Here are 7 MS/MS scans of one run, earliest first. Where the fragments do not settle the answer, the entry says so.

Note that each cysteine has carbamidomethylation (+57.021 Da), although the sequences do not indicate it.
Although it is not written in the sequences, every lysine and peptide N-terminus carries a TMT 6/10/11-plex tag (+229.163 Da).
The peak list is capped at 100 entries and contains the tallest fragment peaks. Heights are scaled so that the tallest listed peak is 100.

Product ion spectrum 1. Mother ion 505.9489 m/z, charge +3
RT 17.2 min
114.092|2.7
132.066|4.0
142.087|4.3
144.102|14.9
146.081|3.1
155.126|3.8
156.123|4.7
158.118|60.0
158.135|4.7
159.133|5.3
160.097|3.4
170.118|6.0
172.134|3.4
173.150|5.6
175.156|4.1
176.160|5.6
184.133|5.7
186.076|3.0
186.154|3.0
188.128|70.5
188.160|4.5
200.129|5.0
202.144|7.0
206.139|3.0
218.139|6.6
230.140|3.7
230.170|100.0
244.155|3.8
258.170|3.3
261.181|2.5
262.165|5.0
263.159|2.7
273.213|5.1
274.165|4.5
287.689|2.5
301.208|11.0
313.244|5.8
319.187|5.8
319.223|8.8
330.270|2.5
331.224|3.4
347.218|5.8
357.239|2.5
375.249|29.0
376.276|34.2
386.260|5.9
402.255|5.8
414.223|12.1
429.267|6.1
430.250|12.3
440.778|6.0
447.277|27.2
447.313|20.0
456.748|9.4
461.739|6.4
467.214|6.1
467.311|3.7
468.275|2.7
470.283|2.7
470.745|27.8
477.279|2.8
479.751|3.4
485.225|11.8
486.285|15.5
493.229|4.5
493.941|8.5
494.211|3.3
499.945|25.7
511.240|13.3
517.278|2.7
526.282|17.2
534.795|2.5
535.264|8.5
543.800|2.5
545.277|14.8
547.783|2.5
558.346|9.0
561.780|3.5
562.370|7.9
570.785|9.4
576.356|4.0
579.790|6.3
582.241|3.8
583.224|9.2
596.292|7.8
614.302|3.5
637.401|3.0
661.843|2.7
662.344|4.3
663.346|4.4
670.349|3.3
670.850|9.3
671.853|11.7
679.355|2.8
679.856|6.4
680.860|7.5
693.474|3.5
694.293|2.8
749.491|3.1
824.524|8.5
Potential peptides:
* AEDKEAK with a calcium ion in place of two protons (+37.947 Da) (unlocalised) - 90%
Observed mass: 1514.825 Da
What each peak is:
230.17 cleaved tag
376.28 y1
470.75 b4^2
499.95 prec-H2O^3
447.31 y2
430.25 b2
301.21 b1
570.79 b6^2
583.22 b3
558.35 y3-H2O
535.26 b5^2
461.74 b4-H2O^2
402.26 a2
273.21 a1
576.36 y3
467.31 y4^2
561.78 b6-H2O^2
534.80 y5-H2O^2
543.80 y5^2

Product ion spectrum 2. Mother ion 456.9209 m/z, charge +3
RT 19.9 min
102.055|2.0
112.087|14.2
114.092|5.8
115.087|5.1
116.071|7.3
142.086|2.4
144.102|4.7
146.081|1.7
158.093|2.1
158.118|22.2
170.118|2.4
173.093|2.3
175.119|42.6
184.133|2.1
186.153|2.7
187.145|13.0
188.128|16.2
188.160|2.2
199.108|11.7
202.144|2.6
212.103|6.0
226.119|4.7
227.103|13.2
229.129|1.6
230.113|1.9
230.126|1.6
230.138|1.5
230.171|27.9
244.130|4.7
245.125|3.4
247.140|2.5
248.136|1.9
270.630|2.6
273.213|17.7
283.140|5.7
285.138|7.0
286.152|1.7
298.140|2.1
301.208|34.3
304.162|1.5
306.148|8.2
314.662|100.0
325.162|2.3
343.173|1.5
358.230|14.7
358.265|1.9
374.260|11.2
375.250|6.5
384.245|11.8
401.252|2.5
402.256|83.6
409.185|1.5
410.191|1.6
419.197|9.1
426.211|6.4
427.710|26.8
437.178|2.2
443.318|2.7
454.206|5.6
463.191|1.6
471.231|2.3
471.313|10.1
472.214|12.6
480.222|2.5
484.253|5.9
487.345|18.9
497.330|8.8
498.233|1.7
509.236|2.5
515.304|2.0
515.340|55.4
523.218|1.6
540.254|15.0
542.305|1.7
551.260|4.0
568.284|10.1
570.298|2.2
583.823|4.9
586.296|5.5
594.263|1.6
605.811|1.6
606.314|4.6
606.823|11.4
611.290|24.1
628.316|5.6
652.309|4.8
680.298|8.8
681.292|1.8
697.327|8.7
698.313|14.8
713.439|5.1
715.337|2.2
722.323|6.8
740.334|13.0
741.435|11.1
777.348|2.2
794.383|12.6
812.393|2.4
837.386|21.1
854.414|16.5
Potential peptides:
* ATLPEAD[Dehydrated]RER - 75%
* ATLPEADRE[Dehydrated]R - 10%
Observed mass: 1367.741 Da
What each peak is, assuming the first:
314.66 y5^2
402.26 b2
515.34 b3
175.12 y1
301.21 b1
230.17 cleaved tag
427.71 y7^2
611.29 y5-NH3
837.39 y7-NH3
487.35 a3
273.21 a1
854.41 y7
540.25 y4-NH3
112.09 immonium R-NH3
227.10 PE internal
740.33 y6-NH3
384.25 b2-H2O
199.11 PE-CO internal
374.26 a2
741.44 b5
419.20 y7-NH3^2
497.33 b3-H2O
680.30 PEAD[Dehydrated]RE internal
306.15 y5-NH3^2
484.25 y8^2
628.32 y5
454.21 EAD[Dehydrated]R internal
713.44 a5
551.26 PEAD[Dehydrated]R internal
270.63 y4-NH3^2
325.16 AD[Dehydrated]R internal
298.14 PEA internal
158.09 y1-NH3
102.06 immonium E
286.15 y2-H2O
304.16 y2

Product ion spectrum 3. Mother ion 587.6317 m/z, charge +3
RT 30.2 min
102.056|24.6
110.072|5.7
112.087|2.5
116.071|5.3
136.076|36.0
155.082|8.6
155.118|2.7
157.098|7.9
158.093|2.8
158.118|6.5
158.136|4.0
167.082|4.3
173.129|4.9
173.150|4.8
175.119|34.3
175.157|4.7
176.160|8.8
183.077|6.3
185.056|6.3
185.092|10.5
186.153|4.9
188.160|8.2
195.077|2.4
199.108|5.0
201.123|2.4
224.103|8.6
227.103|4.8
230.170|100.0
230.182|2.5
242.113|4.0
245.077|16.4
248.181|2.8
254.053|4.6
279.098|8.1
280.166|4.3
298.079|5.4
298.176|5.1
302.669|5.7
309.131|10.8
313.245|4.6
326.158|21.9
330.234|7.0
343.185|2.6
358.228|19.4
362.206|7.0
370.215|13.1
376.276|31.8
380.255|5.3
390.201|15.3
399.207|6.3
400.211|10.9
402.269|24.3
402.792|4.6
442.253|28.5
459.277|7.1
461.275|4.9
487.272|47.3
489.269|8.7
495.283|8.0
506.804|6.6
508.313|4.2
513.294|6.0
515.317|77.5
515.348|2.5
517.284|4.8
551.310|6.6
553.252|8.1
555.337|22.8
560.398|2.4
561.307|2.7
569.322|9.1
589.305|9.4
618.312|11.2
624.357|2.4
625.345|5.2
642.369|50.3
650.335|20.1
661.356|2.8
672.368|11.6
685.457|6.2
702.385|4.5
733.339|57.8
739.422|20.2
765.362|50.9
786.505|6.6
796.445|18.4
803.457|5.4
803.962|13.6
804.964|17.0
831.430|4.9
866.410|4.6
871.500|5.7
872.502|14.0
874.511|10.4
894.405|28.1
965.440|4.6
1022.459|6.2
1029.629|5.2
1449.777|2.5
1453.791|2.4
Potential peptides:
* QEYDEAGQSIVHR - 75%
Observed mass: 1759.873 Da
What each peak is:
230.17 cleaved tag
765.36 b4
487.27 b2
136.08 immonium Y
175.12 y1
894.41 b5
102.06 immonium E
739.42 y6
650.34 b3
358.23 b1
796.45 y7
370.22 y6^2
459.28 a2
330.23 a1
1022.46 b7
110.07 immonium H
866.41 a5
965.44 b6
158.09 y1-NH3
112.09 immonium R-NH3

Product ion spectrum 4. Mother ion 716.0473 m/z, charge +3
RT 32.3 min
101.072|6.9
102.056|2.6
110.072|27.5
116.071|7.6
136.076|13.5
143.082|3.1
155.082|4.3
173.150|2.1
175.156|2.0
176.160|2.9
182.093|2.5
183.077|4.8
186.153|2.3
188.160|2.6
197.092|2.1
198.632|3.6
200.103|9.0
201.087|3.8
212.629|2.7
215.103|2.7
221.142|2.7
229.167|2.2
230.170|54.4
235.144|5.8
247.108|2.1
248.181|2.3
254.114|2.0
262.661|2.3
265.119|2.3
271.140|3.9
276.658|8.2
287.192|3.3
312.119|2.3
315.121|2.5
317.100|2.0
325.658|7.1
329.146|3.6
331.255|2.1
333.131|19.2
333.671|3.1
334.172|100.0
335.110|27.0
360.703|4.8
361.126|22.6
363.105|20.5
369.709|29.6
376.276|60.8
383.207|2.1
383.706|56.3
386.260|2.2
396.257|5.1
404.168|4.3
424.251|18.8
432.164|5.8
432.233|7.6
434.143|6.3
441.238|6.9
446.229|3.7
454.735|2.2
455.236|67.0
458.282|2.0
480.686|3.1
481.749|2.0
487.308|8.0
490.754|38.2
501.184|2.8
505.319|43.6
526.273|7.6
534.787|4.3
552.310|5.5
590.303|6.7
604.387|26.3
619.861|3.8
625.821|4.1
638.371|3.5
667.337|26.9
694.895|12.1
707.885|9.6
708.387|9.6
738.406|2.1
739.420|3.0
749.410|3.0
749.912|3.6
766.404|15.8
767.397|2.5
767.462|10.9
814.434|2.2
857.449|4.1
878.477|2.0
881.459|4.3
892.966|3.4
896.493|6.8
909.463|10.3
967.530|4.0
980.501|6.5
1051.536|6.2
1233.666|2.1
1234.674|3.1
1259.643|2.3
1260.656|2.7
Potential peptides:
* GHQDVE[Methyl]AAQAEYVEK - 90%
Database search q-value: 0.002
Observed mass: 2145.120 Da
What each peak is:
334.17 b4^2
455.24 b6^2
376.28 y1
383.71 b5^2
230.17 cleaved tag
505.32 y2
490.75 b7^2
110.07 immonium H
667.34 b4
604.39 y3
424.25 b2
766.40 b5
136.08 immonium Y
909.46 b6
200.10 AQ internal
276.66 b3^2
487.31 y2-H2O
526.27 b8^2
325.66 b4-NH3^2
101.07 immonium Q
896.49 y5
590.30 b9^2
980.50 b7
1051.54 b8
552.31 b3
396.26 a2
183.08 AE-H2O internal
625.82 b10^2
967.53 y6
271.14 AAQ internal
201.09 AE internal
446.23 b6-H2O^2
329.15 QAE internal
287.19 b1
143.08 AA internal
215.10 DV internal
212.63 b2^2
102.06 immonium E
738.41 a5
878.48 y5-H2O
481.75 b7-H2O^2

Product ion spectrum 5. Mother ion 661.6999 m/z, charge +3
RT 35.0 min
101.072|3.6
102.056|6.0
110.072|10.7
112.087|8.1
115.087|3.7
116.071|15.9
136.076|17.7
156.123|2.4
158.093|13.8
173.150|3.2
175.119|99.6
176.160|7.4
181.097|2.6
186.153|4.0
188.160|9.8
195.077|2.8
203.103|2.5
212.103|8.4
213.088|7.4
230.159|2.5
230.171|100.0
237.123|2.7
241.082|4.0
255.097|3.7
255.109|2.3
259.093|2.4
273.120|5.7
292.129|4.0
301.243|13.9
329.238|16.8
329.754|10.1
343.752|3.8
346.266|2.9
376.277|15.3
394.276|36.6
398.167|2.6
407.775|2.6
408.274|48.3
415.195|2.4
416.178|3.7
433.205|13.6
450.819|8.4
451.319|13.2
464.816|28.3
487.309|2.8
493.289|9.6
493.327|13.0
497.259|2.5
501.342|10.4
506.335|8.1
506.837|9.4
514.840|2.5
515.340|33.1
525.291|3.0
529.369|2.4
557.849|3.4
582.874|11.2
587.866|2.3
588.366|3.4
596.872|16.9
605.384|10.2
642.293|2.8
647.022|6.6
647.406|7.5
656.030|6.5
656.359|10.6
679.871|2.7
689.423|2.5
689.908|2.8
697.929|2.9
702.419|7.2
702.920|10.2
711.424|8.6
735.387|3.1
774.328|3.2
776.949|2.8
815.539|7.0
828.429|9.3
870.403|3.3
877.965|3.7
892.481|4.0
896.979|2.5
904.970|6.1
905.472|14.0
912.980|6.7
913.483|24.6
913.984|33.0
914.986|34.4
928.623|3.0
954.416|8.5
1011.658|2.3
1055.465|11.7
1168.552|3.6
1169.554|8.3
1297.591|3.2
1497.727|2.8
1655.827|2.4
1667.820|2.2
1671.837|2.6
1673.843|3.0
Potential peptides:
* VKELTYQTEE[Methyl]DR - 90%
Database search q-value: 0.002
Observed mass: 1982.078 Da
What each peak is:
230.17 cleaved tag
175.12 y1
408.27 b3^2
515.34 b5^2
464.82 b4^2
136.08 immonium Y
596.87 b6^2
329.24 b1
301.24 a1
158.09 y1-NH3
433.21 y3
1055.47 y8
656.36 prec-NH3^3 M+1
702.92 b8-H2O^2 M+1
506.84 b5-H2O^2 M+1
711.42 b8^2
954.42 y7
112.09 immonium R-NH3
506.34 b5-H2O^2
702.42 b8-H2O^2
815.54 b3
656.03 prec-NH3^3
102.06 immonium E
273.12 y2-NH3
241.08 E[Methyl]D-H2O internal
292.13 YQ internal
343.75 b2^2
416.18 y3-NH3
101.07 immonium Q
1168.55 y9
588.37 b6-H2O^2 M+1
774.33 y6-NH3
1297.59 y10
928.62 b4
487.31 KE internal
415.20 y3-H2O
259.09 E[Methyl]D internal
587.87 b6-H2O^2
1011.66 b5-H2O

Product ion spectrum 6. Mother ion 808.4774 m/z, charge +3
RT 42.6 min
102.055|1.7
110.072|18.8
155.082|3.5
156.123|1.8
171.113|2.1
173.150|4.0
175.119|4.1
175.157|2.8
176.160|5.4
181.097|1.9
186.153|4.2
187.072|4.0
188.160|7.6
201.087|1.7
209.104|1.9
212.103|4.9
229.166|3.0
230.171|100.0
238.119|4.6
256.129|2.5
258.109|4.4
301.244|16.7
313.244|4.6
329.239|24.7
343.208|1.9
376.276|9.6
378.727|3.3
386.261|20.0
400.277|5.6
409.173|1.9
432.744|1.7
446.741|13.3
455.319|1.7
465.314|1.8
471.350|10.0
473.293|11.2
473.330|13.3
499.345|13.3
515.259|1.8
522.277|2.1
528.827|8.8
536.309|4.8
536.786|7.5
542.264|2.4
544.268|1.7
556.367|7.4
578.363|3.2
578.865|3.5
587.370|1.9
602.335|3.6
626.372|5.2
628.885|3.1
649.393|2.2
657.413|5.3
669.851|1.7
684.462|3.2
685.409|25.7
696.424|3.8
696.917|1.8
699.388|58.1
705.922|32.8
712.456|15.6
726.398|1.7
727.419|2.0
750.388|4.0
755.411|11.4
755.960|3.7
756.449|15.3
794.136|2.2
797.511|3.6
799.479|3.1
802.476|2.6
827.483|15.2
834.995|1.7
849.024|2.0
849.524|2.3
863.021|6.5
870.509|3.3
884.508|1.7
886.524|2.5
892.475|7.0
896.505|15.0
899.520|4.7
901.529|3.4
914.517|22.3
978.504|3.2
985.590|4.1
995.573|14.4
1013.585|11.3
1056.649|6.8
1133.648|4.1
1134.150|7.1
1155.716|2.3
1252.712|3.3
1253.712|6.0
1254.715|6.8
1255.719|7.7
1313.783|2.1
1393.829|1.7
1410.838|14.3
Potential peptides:
* VGLGEAASVPGTVKPED[Dehydrated]K - 90%
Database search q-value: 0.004
Observed mass: 2422.410 Da
What each peak is:
230.17 cleaved tag
699.39 y4
705.92 y9^2
685.41 b5
329.24 b1
914.52 b8
386.26 b2
301.24 a1
712.46 PGTVK internal
756.45 b6
827.48 b7
896.51 b8-H2O
995.57 b9-H2O
1410.84 y9
499.35 b3
1013.59 b9
473.29 y2
471.35 a3
376.28 y1
528.83 y5^2
556.37 b4
1056.65 y5
863.02 b14^2
657.41 a5
238.12 PGT-H2O internal
258.11 GEA internal
985.59 a9
187.07 GE internal
602.34 y3
155.08 PG internal
578.87 y6^2 M+1
578.36 y6^2
628.89 y7^2
802.48 prec-H2O^3
886.52 a8
256.13 PGT internal
1155.72 y6
1313.78 y8
171.11 GL internal
696.92 y9-H2O^2
455.32 KP internal
201.09 EA internal
102.06 immonium E

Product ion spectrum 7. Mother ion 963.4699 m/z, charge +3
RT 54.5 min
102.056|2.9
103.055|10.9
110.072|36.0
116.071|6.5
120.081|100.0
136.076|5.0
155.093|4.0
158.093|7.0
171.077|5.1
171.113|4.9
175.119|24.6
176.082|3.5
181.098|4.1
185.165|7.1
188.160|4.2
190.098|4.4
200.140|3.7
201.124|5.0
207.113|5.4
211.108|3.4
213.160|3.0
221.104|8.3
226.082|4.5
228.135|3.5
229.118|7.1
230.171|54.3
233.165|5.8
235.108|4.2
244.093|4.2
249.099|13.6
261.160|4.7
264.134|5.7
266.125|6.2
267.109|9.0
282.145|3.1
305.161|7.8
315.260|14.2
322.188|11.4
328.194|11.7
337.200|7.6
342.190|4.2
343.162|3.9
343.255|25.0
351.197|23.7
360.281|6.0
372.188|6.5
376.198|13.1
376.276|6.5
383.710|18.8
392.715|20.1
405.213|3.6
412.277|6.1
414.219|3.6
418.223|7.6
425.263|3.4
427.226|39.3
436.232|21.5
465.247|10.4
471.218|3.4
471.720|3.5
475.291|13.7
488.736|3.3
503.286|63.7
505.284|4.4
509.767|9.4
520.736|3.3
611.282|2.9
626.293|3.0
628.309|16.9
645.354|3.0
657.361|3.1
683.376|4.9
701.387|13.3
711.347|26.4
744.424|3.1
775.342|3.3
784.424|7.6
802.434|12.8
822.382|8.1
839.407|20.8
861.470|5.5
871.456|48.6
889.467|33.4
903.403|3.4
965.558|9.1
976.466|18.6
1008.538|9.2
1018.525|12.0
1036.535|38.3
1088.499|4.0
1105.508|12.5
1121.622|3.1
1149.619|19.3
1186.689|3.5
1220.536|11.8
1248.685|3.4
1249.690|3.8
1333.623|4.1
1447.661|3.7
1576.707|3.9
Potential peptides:
* LCPTTSFLVENLDEHQM[Oxidation]YE[Methyl]FR - 90%
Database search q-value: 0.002
Observed mass: 2887.388 Da
What each peak is:
120.08 immonium F
503.29 b2
230.17 cleaved tag
871.46 b6-H2O
1036.54 b7
110.07 immonium H
889.47 b6
711.35 y5-CH4SO
343.26 b1
175.12 y1
839.41 y6-CH4SO
1149.62 b8
976.47 y7-CH4SO
628.31 y4
315.26 a1
475.29 a2
249.10 EH-H2O internal
701.39 b4
802.43 b5
1105.51 y8-CH4SO
1018.53 b7-H2O
1220.54 y9-CH4SO
322.19 y2
465.25 y3
1008.54 a7
267.11 EH internal
305.16 y2-NH3
784.42 b5-H2O
185.17 LV-CO internal
229.12 VE internal
158.09 y1-NH3
266.13 HQ internal
233.17 FL-CO internal
861.47 a6
207.11 SF-CO internal
201.12 VE-CO internal
136.08 immonium Y
683.38 b4-H2O
261.16 FL internal
226.08 EN-H2O internal
235.11 SF internal
244.09 EN internal
1333.62 y10-CH4SO
343.16 VEN internal
1576.71 y12-CH4SO
1249.69 b9 M+1
200.14 NL-CO internal
1447.66 y11-CH4SO
228.14 NL internal
211.11 VE-H2O internal
903.40 y6
1248.69 b9
775.34 y5
488.74 y7-CH4SO^2
520.74 y7^2
1121.62 a8
213.16 LV internal
102.06 immonium E
611.28 y4-NH3

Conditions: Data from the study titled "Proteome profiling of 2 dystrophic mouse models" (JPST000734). The biological material was derived from Mus musculus. Experimental condition: strain: C57BL/6 background; material: tibialis anterior muscle; health: mixed: healthy and Duchenne muscular dystrophy models; time: 16 weeks of age; multiplexed genotypes: wild type, mdx, mdx52 (3 mice each); fraction: IEF fraction 63. Protease: trypsin. Fragmentation: HCD; instrument: Q Exactive.